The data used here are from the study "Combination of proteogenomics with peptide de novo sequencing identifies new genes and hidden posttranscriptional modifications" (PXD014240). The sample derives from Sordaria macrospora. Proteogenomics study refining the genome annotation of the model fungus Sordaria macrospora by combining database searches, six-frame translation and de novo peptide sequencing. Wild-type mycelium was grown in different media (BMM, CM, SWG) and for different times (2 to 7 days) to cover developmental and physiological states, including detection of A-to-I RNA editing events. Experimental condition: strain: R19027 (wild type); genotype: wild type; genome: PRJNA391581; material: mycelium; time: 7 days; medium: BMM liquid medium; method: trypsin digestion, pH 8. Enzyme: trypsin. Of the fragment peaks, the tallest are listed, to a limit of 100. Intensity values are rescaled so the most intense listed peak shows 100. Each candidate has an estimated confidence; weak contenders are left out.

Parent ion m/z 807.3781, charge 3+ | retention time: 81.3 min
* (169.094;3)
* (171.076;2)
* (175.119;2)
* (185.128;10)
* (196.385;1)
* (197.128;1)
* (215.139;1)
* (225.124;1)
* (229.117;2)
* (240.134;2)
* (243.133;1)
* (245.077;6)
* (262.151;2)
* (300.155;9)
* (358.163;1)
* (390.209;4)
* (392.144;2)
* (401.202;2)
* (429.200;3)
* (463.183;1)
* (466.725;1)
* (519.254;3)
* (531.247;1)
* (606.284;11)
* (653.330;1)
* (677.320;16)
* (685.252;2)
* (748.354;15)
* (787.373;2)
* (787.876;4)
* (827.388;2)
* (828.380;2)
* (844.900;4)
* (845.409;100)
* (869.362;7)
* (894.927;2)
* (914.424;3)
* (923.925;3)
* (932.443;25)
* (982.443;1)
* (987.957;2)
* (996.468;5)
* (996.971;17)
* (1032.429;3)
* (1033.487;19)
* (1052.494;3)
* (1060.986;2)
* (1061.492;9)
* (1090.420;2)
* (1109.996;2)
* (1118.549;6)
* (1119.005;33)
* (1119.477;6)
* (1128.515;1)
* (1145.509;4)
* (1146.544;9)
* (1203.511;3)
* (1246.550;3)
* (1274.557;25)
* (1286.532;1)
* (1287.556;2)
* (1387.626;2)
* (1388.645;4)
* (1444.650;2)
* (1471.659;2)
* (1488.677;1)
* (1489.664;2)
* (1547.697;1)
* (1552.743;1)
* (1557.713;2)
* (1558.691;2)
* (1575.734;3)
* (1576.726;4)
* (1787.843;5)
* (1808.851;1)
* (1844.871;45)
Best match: ALDEFGVDYIELTSPAASEQSR with a sodium ion in place of a proton (+21.982 Da); the site is not settled (good)
Annotation:
y1 175.119
b2 185.128
LT-H2O internal 197.128
LT internal 215.139
IE-H2O internal 225.124
LD internal 229.117
PAA internal 240.134
IE internal 243.133
DE internal 245.077
y2 262.151
b3 300.155
LDE internal 358.163
y3 390.209
DEF internal 392.144
a4 401.202
b4 429.200
y9++ 466.725
y4 519.254
y5 606.284
y6 677.320
y7 748.354
y8-H2O 827.388
y8-NH3 828.380
y15++ 844.900
y8 845.409
b8 869.362
y9-H2O 914.424
y9 932.443
y18-NH3++ 987.957
y18++ 996.468
b9 1032.429
y10 1033.487
y19-NH3++ 1052.494
y19++ 1060.986
y20-NH3++ 1109.996
b10 1145.509
b11 1274.557
b12 1387.626
b13 1488.677
b14-H2O 1557.713
b14 1575.734
b14 iso1 1576.726
y16 1787.843
y17 1844.871